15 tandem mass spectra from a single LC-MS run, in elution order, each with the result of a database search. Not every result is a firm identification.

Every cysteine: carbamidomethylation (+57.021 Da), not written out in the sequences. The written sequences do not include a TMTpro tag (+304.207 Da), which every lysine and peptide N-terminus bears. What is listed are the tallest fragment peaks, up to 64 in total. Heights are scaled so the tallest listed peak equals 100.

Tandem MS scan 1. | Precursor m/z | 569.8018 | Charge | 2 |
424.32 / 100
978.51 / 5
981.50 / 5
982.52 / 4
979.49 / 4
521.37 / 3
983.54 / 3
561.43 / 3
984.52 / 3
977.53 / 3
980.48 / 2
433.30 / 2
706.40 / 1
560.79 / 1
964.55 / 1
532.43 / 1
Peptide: QVNSCAR [high, 85%]
Elemental formula: C39[13C]7H80N14[15N]2O15S | Theoretical neutral mass: 1137.5885 Da | Precursor mass error: +0.5 ppm | Source protein: Collagen alpha-1(XXVIII) chain (Col28a1, D3ZN64)
Labelled peaks:
- b1, 433.30
- b6, 964.55
- b2, 532.43

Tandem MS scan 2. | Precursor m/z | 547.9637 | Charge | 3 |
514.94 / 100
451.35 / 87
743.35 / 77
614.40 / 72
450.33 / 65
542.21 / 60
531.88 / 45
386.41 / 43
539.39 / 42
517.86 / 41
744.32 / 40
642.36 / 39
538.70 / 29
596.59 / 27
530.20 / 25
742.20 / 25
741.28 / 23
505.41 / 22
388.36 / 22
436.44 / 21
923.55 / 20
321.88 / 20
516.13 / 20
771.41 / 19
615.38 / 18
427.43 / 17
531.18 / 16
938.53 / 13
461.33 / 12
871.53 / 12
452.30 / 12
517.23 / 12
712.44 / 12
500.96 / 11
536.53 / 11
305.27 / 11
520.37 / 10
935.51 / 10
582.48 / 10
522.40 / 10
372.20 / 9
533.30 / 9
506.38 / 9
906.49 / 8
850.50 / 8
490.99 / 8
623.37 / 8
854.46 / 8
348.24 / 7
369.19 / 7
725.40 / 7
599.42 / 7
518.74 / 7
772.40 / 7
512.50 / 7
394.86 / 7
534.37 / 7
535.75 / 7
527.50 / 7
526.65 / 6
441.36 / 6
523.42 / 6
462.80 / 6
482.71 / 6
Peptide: AEHEQEYK [very high, 99%]
Elemental formula: C60[13C]14H114N14[15N]4O23 | Theoretical neutral mass: 1640.8655 Da | Precursor mass error: +2.3 ppm | Source protein: non-specific serine/threonine protein kinase (Tnik, A0A8I5ZQ07)
Labelled peaks:
- b6²⁺, 514.94
- y1, 451.35
- y3, 743.35
- y2, 614.40
- b5²⁺, 450.33
- precursor-H2O³⁺, 542.21
- b4²⁺, 386.41
- y3 iso1, 744.32
- b3, 642.36
- b7²⁺, 596.59
- b2, 505.41
- y4²⁺, 436.44
- b3²⁺, 321.88
- b4, 771.41
- y2 iso1, 615.38
- y4-H2O²⁺, 427.43
- y4, 871.53
- y1 iso1, 452.30
- y5²⁺, 500.96
- y3²⁺, 372.20
- b2 iso1, 506.38
- y4-NH3, 854.46
- a1, 348.24
- y3-H2O, 725.40
- b4 iso1, 772.40
- b5-H2O²⁺, 441.36

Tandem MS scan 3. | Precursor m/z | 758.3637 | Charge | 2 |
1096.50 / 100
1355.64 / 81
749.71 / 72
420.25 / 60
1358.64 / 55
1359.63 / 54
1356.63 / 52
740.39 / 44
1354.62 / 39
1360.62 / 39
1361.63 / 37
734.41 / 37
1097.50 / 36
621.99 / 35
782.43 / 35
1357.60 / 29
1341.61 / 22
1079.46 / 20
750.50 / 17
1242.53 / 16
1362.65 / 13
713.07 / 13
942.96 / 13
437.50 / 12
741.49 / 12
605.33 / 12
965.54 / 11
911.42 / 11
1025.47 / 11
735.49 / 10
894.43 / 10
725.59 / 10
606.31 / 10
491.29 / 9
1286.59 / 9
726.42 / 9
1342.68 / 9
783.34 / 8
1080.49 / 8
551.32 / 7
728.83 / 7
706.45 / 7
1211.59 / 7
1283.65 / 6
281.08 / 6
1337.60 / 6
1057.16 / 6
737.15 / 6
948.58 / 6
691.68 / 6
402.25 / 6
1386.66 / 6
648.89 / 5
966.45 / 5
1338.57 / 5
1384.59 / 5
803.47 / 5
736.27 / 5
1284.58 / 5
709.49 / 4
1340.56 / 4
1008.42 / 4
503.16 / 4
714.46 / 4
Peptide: DANECANYVR [very high, 99%]
Elemental formula: C56[13C]7H99N17[15N]2O22S | Theoretical neutral mass: 1514.7108 Da | Precursor mass error: +1.3 ppm | Source protein: Sema domain, immunoglobulin domain (Ig), short basic domain, secreted, (Semaphorin) 3E (Predicted) (Sema3e, A6K5F8)
Labelled peaks:
- y9, 1096.50
- precursor-H2O²⁺, 749.71
- b1, 420.25
- b4, 734.41
- y9 iso1, 1097.50
- y6, 782.43
- b9, 1341.61
- b7, 1079.46
- b8, 1242.53
- b3, 605.33
- b6, 965.54
- y7, 911.42
- y8, 1025.47
- b4 iso1, 735.49
- b5, 894.43
- b2, 491.29
- b9 iso1, 1342.68
- y6 iso1, 783.34
- b7 iso1, 1080.49
- y4, 551.32
- a4, 706.45
- b6 iso1, 966.45
- y8-NH3, 1008.42

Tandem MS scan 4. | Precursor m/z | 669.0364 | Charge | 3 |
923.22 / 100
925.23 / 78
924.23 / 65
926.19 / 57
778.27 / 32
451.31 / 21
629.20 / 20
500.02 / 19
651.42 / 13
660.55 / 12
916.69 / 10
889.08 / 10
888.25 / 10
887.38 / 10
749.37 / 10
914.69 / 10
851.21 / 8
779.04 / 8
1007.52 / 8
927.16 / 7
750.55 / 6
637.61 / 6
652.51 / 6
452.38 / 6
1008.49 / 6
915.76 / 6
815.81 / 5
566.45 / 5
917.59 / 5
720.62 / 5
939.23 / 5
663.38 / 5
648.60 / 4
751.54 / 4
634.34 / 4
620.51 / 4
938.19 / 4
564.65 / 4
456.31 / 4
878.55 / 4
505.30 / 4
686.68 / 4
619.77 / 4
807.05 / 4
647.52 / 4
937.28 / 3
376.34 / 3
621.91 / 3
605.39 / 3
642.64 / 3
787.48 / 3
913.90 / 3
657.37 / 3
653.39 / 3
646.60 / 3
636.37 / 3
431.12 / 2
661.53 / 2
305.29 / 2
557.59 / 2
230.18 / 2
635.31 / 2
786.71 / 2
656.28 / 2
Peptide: AEEDEEKDK [moderate, 75%]; AEEEEDKDK [very low, 20%]
Labelled peaks under the best match:
- b8²⁺, 778.27
- y1, 451.31
- y5²⁺, 629.20
- y3²⁺, 500.02
- b4, 749.37
- b6, 1007.52
- y1 iso1, 452.38
- b6 iso1, 1008.49
- y2, 566.45
- b3, 634.34
- b5, 878.55
- b2, 505.30
- b1, 376.34
- b3 iso1, 635.31

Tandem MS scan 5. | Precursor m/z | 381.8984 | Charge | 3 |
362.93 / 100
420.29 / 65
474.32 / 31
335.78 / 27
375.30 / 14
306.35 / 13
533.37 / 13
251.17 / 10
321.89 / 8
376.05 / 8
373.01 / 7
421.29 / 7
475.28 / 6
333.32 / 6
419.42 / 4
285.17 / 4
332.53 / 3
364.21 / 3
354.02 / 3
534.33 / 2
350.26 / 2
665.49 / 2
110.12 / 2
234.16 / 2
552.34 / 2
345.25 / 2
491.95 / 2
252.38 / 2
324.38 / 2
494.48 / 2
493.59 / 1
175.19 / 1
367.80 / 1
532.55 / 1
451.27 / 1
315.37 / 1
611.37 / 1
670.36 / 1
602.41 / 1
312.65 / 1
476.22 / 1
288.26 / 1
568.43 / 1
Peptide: DLHVSLR [very high, 99%]
Elemental formula: C44[13C]7H87N13[15N]2O14 | Theoretical neutral mass: 1142.6732 Da | Precursor mass error: +0.1 ppm | Source protein: Angiotensin-converting enzyme (Ace, P47820)
Labelled peaks:
- y6²⁺, 362.93
- b1, 420.29
- y4, 474.32
- b3²⁺, 335.78
- y3, 375.30
- y5²⁺, 306.35
- b2, 533.37
- b1 iso1, 421.29
- y4 iso1, 475.28
- b2 iso1, 534.33

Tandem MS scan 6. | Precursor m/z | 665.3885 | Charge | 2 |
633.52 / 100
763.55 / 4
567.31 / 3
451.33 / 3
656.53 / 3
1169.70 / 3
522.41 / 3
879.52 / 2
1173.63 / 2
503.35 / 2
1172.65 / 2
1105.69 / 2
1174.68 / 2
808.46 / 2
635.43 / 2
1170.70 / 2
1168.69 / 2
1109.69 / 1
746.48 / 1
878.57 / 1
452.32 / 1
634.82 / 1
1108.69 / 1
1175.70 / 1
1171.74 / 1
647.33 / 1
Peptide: M(ox)DGALAK [high, 90%]
Elemental formula: C45[13C]14H102N10[15N]4O17S | Theoretical neutral mass: 1328.7619 Da | Precursor mass error: +0.4 ppm | Source protein: RCG60691 (rCG_60691, A6JJM0)
Labelled peaks:
- y5, 763.55
- b2, 567.31
- y1, 451.33
- precursor-H2O²⁺, 656.53
- y2, 522.41
- b6, 879.52
- b5, 808.46
- y3, 635.43

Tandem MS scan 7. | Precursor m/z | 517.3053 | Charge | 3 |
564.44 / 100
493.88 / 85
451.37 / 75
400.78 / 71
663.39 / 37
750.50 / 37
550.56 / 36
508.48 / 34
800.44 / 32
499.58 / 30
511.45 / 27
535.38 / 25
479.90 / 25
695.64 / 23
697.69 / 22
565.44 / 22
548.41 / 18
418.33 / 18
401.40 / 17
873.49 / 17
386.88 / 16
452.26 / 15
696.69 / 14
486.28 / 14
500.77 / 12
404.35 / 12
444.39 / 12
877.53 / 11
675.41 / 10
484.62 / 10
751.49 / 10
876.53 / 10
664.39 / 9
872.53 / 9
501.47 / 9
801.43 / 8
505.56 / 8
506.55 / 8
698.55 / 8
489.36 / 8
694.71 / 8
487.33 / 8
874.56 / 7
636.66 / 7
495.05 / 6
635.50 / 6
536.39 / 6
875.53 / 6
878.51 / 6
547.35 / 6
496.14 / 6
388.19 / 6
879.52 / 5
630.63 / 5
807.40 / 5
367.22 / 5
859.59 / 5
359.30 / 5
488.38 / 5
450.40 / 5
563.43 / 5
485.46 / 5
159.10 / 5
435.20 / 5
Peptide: TEQHWLK [very high, 98%]
Elemental formula: C59[13C]14H114N14[15N]4O18 | Theoretical neutral mass: 1548.8910 Da | Precursor mass error: +2.0 ppm | Source protein: Kelch domain containing 4 (Klhdc4, D3ZU48)
Labelled peaks:
- y2, 564.44
- b5²⁺, 493.88
- y1, 451.37
- b4²⁺, 400.78
- b3, 663.39
- y3, 750.50
- b6²⁺, 550.56
- y5²⁺, 508.48
- b4, 800.44
- precursor-H2O³⁺, 511.45
- b2, 535.38
- y2 iso1, 565.44
- y1 iso1, 452.26
- y4²⁺, 444.39
- y3 iso1, 751.49
- b3 iso1, 664.39
- b4 iso1, 801.43
- b2 iso1, 536.39
- y2-NH3, 547.35
- W immonium, 159.10

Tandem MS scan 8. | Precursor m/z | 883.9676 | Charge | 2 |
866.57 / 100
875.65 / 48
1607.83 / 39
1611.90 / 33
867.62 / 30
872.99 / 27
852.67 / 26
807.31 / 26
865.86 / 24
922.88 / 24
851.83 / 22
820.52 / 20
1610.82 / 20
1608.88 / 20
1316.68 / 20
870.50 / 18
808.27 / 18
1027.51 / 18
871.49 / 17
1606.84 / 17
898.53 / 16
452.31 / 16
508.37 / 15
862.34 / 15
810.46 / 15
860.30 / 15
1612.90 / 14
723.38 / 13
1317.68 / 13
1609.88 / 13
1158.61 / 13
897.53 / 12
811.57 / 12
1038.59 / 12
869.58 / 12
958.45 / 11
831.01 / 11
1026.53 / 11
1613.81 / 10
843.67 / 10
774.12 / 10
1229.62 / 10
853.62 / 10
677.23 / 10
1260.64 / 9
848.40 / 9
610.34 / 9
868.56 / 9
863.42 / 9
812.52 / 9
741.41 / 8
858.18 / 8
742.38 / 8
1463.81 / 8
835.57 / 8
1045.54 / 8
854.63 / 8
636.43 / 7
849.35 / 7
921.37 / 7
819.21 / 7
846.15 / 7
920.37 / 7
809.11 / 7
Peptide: FSAMESSSQGK [very high, 99%]
Elemental formula: C63[13C]14H125N15[15N]4O25S | Theoretical neutral mass: 1765.9166 Da | Precursor mass error: +2.3 ppm | Source protein: Paternally-expressed gene 3 protein (Peg3, A0A8I5Y6D0)
Labelled peaks:
- b10, 1316.68
- b5, 870.50
- b1, 452.31
- y2, 508.37
- y5, 810.46
- b4-H2O or y4, 723.38
- b10 iso1, 1317.68
- y6, 897.53
- y7 or b7-H2O, 1026.53
- b3, 610.34
- b4, 741.41
- y3, 636.43

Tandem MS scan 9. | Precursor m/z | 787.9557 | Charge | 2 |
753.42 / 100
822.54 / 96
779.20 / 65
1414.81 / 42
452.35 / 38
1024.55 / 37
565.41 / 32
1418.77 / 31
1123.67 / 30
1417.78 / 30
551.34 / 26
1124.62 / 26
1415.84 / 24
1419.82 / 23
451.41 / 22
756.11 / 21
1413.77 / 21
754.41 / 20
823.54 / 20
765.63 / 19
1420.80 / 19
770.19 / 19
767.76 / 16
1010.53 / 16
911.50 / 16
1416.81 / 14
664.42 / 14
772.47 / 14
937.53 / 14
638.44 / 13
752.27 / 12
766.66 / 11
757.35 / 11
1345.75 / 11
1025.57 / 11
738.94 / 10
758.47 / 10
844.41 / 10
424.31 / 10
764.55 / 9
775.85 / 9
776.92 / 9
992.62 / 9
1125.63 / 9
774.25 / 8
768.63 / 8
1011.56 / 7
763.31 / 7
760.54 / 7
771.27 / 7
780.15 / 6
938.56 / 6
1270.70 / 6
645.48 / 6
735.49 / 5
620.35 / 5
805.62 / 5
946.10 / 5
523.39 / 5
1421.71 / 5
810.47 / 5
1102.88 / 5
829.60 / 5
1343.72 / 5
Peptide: FVSDGTVNK [very high, 99%]
Elemental formula: C58[13C]14H117N13[15N]4O21 | Theoretical neutral mass: 1573.8961 Da | Precursor mass error: +0.5 ppm | Source protein: Metalloendopeptidase (Tll1, D3Z8U5)
Labelled peaks:
- b4, 753.42
- y5, 822.54
- precursor-H2O²⁺, 779.20
- b1, 452.35
- y7, 1024.55
- y2, 565.41
- y8, 1123.67
- b2, 551.34
- y1, 451.41
- b4 iso1, 754.41
- y5 iso1, 823.54
- y4, 765.63
- b7, 1010.53
- b6, 911.50
- y3, 664.42
- y6, 937.53
- b3, 638.44
- y4 iso1, 766.66
- y7 iso1, 1025.57
- a1, 424.31
- b7-H2O, 992.62
- b7 iso1, 1011.56
- y6 iso1, 938.56
- b4-H2O, 735.49
- b3-H2O, 620.35
- y5-NH3, 805.62
- a2, 523.39
- b5, 810.47

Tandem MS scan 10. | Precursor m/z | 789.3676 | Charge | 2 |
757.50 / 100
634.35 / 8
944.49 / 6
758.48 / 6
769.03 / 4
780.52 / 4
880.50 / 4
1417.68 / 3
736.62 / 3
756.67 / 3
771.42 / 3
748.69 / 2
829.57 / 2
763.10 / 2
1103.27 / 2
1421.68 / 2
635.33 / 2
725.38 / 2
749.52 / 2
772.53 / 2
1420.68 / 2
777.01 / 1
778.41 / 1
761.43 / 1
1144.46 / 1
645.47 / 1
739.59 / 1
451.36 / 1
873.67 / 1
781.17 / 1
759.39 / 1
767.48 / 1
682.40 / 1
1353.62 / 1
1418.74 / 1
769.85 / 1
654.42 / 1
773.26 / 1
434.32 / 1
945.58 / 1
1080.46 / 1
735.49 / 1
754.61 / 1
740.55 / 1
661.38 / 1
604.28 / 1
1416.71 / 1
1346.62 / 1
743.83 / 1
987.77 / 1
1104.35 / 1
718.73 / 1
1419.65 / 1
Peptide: ETFM(ox)DCLEGR [high, 90%]
Elemental formula: C59[13C]7H105N15[15N]2O23S2 | Theoretical neutral mass: 1576.7186 Da | Precursor mass error: +1.3 ppm | Source protein: Prothrombin (F2, P18292)
Labelled peaks:
- y5, 634.35
- b5, 944.49
- precursor-H2O²⁺, 780.52
- b4, 829.57
- y5 iso1, 635.33
- b5 iso1, 945.58

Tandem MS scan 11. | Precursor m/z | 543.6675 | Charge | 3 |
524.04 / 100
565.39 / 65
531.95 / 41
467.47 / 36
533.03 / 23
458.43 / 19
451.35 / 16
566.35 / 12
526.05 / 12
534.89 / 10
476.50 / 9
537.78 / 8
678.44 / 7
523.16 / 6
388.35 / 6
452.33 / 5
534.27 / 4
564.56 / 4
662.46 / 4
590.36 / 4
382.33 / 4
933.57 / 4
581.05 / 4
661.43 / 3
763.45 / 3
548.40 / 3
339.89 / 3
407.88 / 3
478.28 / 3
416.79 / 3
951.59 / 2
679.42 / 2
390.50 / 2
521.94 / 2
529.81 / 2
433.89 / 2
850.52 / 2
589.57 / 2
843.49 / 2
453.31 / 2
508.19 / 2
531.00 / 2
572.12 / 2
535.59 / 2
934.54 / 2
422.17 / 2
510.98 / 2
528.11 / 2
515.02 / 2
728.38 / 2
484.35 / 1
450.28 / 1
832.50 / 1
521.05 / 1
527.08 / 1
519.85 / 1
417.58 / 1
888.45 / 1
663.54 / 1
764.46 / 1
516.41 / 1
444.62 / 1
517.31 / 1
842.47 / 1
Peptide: FPLTSTLNK [very high, 99%]
Elemental formula: C63[13C]14H127N13[15N]4O20 | Theoretical neutral mass: 1627.9794 Da | Precursor mass error: +0.8 ppm
Labelled peaks:
- b7-H2O²⁺, 524.04
- y2, 565.39
- y7-H2O²⁺, 531.95
- b6-H2O²⁺, 467.47
- y1, 451.35
- y2 iso1, 566.35
- b6²⁺, 476.50
- y3, 678.44
- b3, 662.46
- b6-H2O, 933.57
- y3-NH3, 661.43
- b4, 763.45
- y2-NH3, 548.40
- y3²⁺, 339.89
- b5-H2O²⁺, 416.79
- b6, 951.59
- y3 iso1, 679.42
- y4²⁺, 390.50
- y5²⁺, 433.89
- b5, 850.52
- b6-H2O iso1, 934.54
- b3 iso1, 663.54
- b4 iso1, 764.46

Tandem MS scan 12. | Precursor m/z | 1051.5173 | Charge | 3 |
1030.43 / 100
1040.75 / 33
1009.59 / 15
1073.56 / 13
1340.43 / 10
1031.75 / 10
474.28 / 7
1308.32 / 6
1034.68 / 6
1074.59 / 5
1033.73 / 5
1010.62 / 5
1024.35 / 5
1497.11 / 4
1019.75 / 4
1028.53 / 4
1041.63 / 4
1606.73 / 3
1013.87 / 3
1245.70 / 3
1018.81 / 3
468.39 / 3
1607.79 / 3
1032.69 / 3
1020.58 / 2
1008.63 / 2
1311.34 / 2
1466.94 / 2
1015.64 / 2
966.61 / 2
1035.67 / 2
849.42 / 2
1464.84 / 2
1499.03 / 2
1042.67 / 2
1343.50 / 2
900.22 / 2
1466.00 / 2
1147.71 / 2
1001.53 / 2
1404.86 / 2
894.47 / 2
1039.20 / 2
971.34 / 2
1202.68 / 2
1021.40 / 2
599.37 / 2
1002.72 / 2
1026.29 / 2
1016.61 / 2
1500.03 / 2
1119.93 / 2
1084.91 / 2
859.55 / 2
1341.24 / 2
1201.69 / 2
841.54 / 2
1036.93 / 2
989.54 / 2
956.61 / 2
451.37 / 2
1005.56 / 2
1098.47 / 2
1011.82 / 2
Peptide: YMM(ox)IVDPAISSSGPAGSYRPYDEGLR [moderate, 70%]; YM(ox)MIVDPAISSSGPAGSYRPYDEGLR [very low, 20%]
Source protein: Lysosomal alpha-glucosidase (Gaa, Q6P7A9)
Labelled peaks under the best match:
- y20²⁺, 1040.75
- b6, 1073.56
- b22²⁺, 1340.43
- y20-H2O²⁺, 1031.75
- y4, 474.28
- y15-H2O, 1606.73
- b1, 468.39
- y7, 849.42
- y25²⁺, 1343.50
- y17²⁺, 900.22

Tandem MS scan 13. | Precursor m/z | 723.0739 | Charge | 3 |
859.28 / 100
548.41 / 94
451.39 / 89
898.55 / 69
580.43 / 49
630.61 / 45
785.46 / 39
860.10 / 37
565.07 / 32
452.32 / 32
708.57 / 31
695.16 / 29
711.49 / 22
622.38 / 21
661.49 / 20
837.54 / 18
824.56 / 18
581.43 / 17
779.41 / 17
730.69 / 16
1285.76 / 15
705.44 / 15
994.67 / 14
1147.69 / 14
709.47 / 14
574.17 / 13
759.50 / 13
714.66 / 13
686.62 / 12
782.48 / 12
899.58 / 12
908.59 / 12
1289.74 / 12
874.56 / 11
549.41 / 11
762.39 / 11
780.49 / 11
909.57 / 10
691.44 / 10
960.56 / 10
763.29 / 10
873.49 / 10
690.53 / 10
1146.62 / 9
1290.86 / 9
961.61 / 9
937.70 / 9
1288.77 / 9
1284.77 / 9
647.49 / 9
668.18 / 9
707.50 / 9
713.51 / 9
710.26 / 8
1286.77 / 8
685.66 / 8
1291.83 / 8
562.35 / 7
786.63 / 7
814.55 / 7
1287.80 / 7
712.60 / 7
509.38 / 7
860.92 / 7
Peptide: IQNVNSWLEAQEK [very high, 99%]
Elemental formula: C84[13C]14H157N21[15N]4O29 | Theoretical neutral mass: 2166.1930 Da | Precursor mass error: +3.2 ppm
Labelled peaks:
- b12²⁺, 859.28
- y1, 451.39
- y2, 580.43
- b8²⁺, 630.61
- b11-H2O²⁺, 785.46
- b7-H2O²⁺, 565.07
- y1 iso1, 452.32
- y3, 708.57
- b9²⁺, 695.16
- y2 iso1, 581.43
- y4, 779.41
- b10²⁺, 730.69
- y3 iso1, 709.47
- b7²⁺, 574.17
- b4, 759.50
- y5, 908.59
- y4-NH3, 762.39
- y4 iso1, 780.49
- y3-NH3, 691.44
- b6, 960.56
- b5, 873.49
- y3-H2O, 690.53
- b7, 1146.62
- y2-H2O, 562.35

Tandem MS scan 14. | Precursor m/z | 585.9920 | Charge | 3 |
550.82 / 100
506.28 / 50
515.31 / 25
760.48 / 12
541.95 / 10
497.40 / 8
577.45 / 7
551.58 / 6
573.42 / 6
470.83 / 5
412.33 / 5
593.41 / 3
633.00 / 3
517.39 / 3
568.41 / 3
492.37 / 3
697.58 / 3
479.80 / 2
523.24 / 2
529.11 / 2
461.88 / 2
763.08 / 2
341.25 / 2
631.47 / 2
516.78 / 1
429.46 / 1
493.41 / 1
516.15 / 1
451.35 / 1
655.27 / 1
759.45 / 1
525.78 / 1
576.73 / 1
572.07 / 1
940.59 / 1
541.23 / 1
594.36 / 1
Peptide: FAPVDESITFIGR [high, 90%]
Elemental formula: C75[13C]7H127N17[15N]2O23 | Theoretical neutral mass: 1754.9528 Da | Precursor mass error: +0.8 ppm
Labelled peaks:
- b8-H2O²⁺, 573.42
- y5, 593.41
- b9²⁺, 633.00
- y4, 492.37
- b10-H2O²⁺, 697.58
- y5 iso1, 594.36

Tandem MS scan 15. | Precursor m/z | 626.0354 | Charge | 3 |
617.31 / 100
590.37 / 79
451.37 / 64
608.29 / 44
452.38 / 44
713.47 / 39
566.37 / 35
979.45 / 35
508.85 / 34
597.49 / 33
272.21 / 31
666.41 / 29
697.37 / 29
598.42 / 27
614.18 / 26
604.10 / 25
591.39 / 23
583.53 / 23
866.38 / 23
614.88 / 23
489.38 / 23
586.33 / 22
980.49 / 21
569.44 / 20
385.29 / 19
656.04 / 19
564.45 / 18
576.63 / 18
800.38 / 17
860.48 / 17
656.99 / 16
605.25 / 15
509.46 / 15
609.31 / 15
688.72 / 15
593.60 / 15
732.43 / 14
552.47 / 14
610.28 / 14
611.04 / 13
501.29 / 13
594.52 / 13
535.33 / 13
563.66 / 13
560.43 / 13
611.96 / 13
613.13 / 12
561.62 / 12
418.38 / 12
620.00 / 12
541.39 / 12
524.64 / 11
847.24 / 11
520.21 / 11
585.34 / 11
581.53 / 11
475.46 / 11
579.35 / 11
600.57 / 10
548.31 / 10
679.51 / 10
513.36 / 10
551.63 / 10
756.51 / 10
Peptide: LPGLAFLYMDK [high, 90%]
Elemental formula: C77[13C]14H144N14[15N]4O21S | Theoretical neutral mass: 1875.0825 Da | Precursor mass error: +1.0 ppm | Source protein: Prolargin (Prelp, Q9EQP5)
Labelled peaks:
- b8²⁺, 590.37
- y1, 451.37
- b10²⁺, 713.47
- y2, 566.37
- b7²⁺, 508.85
- y3, 697.37
- b9²⁺, 656.04
- y4, 860.48
- b1, 418.38
- y2-H2O, 548.31
- b5, 756.51

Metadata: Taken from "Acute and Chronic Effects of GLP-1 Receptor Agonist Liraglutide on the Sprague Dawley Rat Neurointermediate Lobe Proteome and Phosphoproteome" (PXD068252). The sample comes from Rattus norvegicus. Study of how the GLP-1 receptor agonist liraglutide changes the proteome and phosphoproteome of the rat neurointermediate lobe of the pituitary. Male and female rats received liraglutide or saline vehicle, either once (4 h) or daily for 14 days. Samples were TMT-labelled, pooled and fractionated. Sample conditions: material: neurointermediate lobe of pituitary; strain: Sprague Dawley; fraction: 10. The digestion used trypsin. The instrument in this experiment was Orbitrap Fusion Lumos; ions were fragmented by CID. Fragments were measured at unit resolution, so match them within 0.5 m/z.